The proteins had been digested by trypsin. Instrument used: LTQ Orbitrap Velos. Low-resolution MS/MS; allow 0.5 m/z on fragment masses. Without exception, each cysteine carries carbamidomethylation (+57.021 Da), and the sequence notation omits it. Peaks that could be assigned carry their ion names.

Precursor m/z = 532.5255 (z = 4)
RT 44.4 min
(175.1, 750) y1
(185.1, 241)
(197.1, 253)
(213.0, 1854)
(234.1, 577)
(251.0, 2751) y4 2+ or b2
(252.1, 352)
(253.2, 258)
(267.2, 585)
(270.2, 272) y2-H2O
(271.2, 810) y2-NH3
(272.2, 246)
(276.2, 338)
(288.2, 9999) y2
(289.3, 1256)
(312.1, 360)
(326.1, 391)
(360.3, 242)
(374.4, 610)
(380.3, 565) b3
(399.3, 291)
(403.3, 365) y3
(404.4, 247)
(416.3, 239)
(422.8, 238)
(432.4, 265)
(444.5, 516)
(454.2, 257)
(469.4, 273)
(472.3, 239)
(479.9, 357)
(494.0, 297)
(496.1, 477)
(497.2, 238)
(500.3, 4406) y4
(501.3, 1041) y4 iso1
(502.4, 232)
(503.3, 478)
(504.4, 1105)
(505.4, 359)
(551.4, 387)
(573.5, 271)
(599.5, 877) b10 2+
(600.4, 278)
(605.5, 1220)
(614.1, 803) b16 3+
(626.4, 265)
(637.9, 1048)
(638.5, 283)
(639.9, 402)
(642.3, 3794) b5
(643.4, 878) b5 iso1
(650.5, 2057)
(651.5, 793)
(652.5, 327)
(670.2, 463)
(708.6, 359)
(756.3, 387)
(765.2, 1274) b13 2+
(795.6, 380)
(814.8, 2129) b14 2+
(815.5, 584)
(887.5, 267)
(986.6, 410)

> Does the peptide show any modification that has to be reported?
No modification to report.

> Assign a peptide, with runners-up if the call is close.
1) LHEFDGKTRLESDVPDLR 0.99

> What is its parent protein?
Fibrinogen alpha chain (JEQ12_007053, A0A835ZZ97), residues 558 to 575 (other genes whose proteins hold it: 1).

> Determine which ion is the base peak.
m/z 288.2 is labelled y2, which refers to the last 2 residues (LR), charge 1+.

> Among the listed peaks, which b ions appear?
b3, b5, b10, b13, b14 and b16.

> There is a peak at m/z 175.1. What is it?
The signal at m/z 175.1 corresponds to y1, namely the last residue (R), charge 1+.